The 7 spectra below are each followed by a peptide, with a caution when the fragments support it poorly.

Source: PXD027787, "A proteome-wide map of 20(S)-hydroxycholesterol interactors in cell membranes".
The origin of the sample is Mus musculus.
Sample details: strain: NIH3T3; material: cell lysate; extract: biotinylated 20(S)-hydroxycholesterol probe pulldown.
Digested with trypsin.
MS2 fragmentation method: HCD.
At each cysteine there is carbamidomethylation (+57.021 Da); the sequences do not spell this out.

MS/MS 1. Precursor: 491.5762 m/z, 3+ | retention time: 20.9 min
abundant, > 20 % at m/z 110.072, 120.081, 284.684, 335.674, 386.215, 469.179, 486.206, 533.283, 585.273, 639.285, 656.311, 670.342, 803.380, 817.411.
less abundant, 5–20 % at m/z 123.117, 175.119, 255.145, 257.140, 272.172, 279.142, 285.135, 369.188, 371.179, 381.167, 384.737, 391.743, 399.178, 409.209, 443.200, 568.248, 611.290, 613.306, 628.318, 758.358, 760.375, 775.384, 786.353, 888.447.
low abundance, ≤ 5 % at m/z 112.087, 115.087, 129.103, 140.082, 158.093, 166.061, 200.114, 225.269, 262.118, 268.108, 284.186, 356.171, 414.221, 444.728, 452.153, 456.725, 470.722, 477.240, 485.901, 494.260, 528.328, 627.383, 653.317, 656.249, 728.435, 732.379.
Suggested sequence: [Carbamyl]-RGNDVAFHFNPR
Estimated confidence: 0.85
Other contenders: anything else 0.15
Chemical formula: C64H93N23O18 | Calculated mass: 1471.7069 Da | From protein: Galectin-3 (Lgals3, P16110)
Matched peaks: y4 (533.283) | imm. H (110.072) | b4 (486.206) | imm. F (120.081) | y5 (670.342) | y5++ (335.674) | b6 (656.311) | y6 (817.411) | b7 (803.380) | b5 (585.273) | b4-NH3 (469.179) | b6-NH3 (639.285) | y3 (386.215) | b7-NH3 (786.353) | y2-NH3 (255.145) | y2 (272.172) | internal FH (285.135) | a7 (775.384) | y7 (888.447) | b5-NH3 (568.248) | y1 (175.119) | internal FH-CO (257.140) | a6 (628.318) | y6++ (409.209) | y3-NH3 (369.188) | b3 (371.179) | internal HFN (399.178) | b1 (200.114) | y5-NH3 (653.317) | precursor-NH3+++ (485.901) | imm. R-NH3 (112.087) | y7++ (444.728) | y8++ (494.260) | b8++ (470.722) | internal AFH (356.171) | internal FN (262.118) | y1-NH3 (158.093)

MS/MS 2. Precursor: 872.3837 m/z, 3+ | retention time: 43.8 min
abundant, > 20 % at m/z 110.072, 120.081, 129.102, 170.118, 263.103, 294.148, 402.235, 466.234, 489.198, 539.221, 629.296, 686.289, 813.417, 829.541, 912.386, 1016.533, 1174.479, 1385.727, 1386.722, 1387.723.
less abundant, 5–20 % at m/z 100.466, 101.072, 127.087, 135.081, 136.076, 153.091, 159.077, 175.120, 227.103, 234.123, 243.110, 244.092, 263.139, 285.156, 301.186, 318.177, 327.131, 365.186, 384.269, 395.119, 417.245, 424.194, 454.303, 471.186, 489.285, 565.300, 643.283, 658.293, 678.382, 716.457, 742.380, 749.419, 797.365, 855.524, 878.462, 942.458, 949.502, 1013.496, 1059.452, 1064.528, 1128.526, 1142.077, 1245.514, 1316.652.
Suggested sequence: [Carbamyl]-GSVHDFPEFDANQDAEALYTAM[Oxidation]K
Estimated confidence: 0.80
Other contenders: anything else 0.20
Matched peaks: b6 (686.289) | b5 (539.221) | imm. F (120.081) | b8 (912.386) | y5 (629.296) | y1-H2O (129.102) | y4 (466.234) | b10 (1174.479) | y4-CH4SO (402.235) | y2 (294.148) | internal DF (263.103) | y7 (813.417) | internal DFPE (489.198) | imm. H (110.072) | y6 (742.380) | y8 (942.458) | y10 (1128.526) | y9-CH4SO (949.502) | y10-CH4SO (1064.528) | imm. Y (136.076) | y5-CH4SO (565.300) | b4 (424.194) | y3 (365.186) | b9 (1059.452) | y6-CH4SO (678.382) | y7-CH4SO (749.419) | b11 (1245.514) | y9 (1013.496) | internal NQ (243.110) | a6 (658.293) | y3-CH4SO (301.186) | y8-CH4SO (878.462) | internal PE (227.103) | internal QD (244.092) | imm. Q (101.072)

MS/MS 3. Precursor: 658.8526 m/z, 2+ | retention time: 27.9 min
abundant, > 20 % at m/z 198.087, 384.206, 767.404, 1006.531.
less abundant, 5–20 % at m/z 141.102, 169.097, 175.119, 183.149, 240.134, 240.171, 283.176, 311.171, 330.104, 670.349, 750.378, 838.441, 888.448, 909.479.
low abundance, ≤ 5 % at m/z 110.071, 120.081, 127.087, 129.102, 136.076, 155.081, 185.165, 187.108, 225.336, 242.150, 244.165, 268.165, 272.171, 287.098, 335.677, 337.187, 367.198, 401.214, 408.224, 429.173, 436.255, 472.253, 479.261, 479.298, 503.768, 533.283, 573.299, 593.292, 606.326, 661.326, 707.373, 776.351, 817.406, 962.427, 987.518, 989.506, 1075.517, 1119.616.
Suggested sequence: [Carbamyl]-GPLPAAPPTAPER
Estimated confidence: 0.90
Chemical formula: C58H93N17O18 | Calculated mass: 1315.6884 Da | From protein: Reticulon-4 (Rtn4, Q99P72)
Matched peaks: y10 (1006.531) | y7 (767.404) | b2 (198.087) | y7++ (384.206) | a3 (283.176) | y6 (670.349) | internal PAA (240.134) | b3 (311.171) | y8 (838.441) | internal PA (169.097) | y9 (909.479) | y1 (175.119) | y7-NH3 (750.378) | internal PA-CO (141.102) | b4 (408.224) | y3 (401.214) | b5 (479.261) | y6++ (335.677) | y10++ (503.768) | y10-NH3 (989.506) | y11 (1119.616) | y5 (573.299) | internal PAAP (337.187) | y4 (472.253) | internal PPTAPE (593.292) | internal APPT (367.198)

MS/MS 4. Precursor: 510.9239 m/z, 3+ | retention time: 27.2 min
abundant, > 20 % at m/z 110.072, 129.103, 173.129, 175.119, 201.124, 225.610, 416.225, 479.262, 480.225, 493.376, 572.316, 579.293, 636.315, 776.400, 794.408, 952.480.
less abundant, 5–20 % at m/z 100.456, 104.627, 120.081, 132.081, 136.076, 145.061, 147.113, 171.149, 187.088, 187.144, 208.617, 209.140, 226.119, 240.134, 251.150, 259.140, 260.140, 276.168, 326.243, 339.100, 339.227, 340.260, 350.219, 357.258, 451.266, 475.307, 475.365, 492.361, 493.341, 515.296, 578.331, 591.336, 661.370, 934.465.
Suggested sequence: N[Deamidated]LLHVTDTGVGM[Oxidation]TR
Estimated confidence: 0.98
Chemical formula: C63H107N19O23S | Calculated mass: 1529.7508 Da | From protein: Endoplasmin (Hsp90b1, P08113)
Matched peaks: y4 (480.225) | y4-CH4SO (416.225) | imm. H (110.072) | y6-CH4SO (572.316) | a2 (201.124) | b7-H2O (776.400) | y1 (175.119) | b4 (479.262) | y6 (636.315) | y5 (579.293) | b9 (952.480) | b7 (794.408) | b5 (578.331) | b6-H2O (661.370) | y5-CH4SO (515.296) | b9-H2O (934.465) | internal LH (251.150) | a4 (451.266) | y2 (276.168) | internal LHV (350.219) | b4++ (240.134) | y2-NH3 (259.140)

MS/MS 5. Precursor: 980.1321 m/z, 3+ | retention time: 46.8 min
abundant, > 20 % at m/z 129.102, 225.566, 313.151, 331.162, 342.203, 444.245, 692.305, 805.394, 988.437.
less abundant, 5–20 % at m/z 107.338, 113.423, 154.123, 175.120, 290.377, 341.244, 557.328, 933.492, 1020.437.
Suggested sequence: [Carbamyl]-SSILLDVKPWDDETDM[Oxidation]TKLEECVR
Estimated confidence: 0.40
Other contenders: anything else 0.60
Matched peaks: b3 (331.162) | b4 (444.245) | b3-H2O (313.151) | y6 (805.394) | y16-CH4SO++ (988.437) | y5 (692.305) | internal LLD (342.203) | y16++ (1020.437) | y7 (933.492) | y1 (175.120) | b5 (557.328)

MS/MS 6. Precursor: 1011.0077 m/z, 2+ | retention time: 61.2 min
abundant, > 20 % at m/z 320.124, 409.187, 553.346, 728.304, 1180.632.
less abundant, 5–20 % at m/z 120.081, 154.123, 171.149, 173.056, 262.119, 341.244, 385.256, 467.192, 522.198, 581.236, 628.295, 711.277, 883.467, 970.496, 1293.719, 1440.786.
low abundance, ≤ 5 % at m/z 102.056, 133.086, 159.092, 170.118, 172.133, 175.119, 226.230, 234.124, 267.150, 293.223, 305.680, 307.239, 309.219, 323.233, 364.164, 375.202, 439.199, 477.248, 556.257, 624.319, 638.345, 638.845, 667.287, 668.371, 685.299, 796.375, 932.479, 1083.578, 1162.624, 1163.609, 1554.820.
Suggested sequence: [Carbamyl]-EFFNFLPLSSQDPAPIR
Estimated confidence: 0.90
Chemical formula: C94H137N23O27 | Calculated mass: 2020.0054 Da | From protein: Propionyl-CoA carboxylase beta chain, mitochondrial (Pccb, Q99MN9)
Matched peaks: y11 (1180.632) | y5 (553.346) | b5 (728.304) | b2 (320.124) | internal FFN (409.187) | y12 (1293.719) | b1 (173.056) | b3 (467.192) | imm. F (120.081) | internal FN (262.119) | b4 (581.236) | y9 (970.496) | y8 (883.467) | y13 (1440.786) | b5-NH3 (711.277) | y3 (385.256) | internal PLSSQD (628.295) | internal FFNF (556.257) | y14 (1554.820) | y11-NH3 (1163.609) | y11-H2O (1162.624) | a3 (439.199) | y1 (175.119) | y6 (668.371) | internal NFL (375.202) | y12-NH3++ (638.845) | y10 (1083.578) | internal FN-CO (234.124) | imm. E (102.056)

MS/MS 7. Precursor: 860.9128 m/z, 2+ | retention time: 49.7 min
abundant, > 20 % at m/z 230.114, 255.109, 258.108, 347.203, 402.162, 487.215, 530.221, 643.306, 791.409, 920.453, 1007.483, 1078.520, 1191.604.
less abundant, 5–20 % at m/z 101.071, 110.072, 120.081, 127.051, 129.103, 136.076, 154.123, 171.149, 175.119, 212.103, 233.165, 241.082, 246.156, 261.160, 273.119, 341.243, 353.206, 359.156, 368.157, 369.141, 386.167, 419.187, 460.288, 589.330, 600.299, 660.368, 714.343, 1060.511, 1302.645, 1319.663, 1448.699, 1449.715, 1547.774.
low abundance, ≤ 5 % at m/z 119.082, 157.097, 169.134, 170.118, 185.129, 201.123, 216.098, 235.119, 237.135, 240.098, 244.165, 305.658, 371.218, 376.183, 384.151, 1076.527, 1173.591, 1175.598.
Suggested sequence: [Carbamyl]-TQEQLASEMAELTAR
Estimated confidence: 0.90
Chemical formula: C69H117N21O28S | Calculated mass: 1719.8098 Da | From protein: Moesin (Msn, P26041)
Matched peaks: y10 (1078.520) | y9 (1007.483) | y11 (1191.604) | b5 (643.306) | b2-H2O (255.109) | y7 (791.409) | internal QE-CO (230.114) | b3 (402.162) | y3 (347.203) | b4 (530.221) | internal QE (258.108) | y8 (920.453) | y1 (175.119) | y6 (660.368) | y4 (460.288) | imm. Q (101.071) | y12 (1319.663) | internal QEQ (386.167) | y5 (589.330) | y2 (246.156) | b2 (273.119) | b6 (714.343) | y13 isotope (1449.715) | y10-H2O (1060.511) | y13 (1448.699) | y12-NH3 (1302.645) | internal QEQ-H2O (368.157) | internal LA (185.129) | y11-H2O (1173.591) | internal QE-H2O (240.098) | b3-H2O (384.151)